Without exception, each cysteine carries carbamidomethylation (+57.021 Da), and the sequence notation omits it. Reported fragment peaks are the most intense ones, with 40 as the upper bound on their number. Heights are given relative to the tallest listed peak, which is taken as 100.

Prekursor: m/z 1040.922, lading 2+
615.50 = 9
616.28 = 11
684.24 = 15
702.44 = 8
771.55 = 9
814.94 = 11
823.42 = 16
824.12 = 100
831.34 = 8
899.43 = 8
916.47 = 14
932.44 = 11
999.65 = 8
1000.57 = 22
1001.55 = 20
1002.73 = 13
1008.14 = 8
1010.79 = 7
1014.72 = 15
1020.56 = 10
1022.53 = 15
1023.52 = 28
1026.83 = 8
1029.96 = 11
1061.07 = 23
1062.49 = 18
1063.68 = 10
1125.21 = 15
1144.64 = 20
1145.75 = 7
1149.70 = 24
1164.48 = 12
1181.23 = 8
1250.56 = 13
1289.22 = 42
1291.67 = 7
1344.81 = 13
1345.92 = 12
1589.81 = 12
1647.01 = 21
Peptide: CPWQ(-17.03)EFTSYQDYSSGSR
P(correct): 0.35
Other candidates: something unlisted [0.65]
Neutral mass: 2079.829 Da
Peak annotations:
* 684.24 = b5+
* 771.55 = y7+
* 831.34 = b6+
* 899.43 = y8+
* 932.44 = b7+
* 1062.49 = y9+
* 1063.68 = y9+ isotope
* 1149.70 = y10+
* 1164.48 = b9-H2O+
* 1250.56 = y11+

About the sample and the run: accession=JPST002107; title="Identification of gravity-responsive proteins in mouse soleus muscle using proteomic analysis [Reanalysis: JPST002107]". The biological material was derived from Mus musculus. Experimental condition: strain: C57BL/6J; material: soleus muscle; treatment: hindlimb unloading. The sample was digested using trypsin. What were the spectra measured on? LTQ Orbitrap Elite. Expect fragment mass errors of up to 0.5 m/z.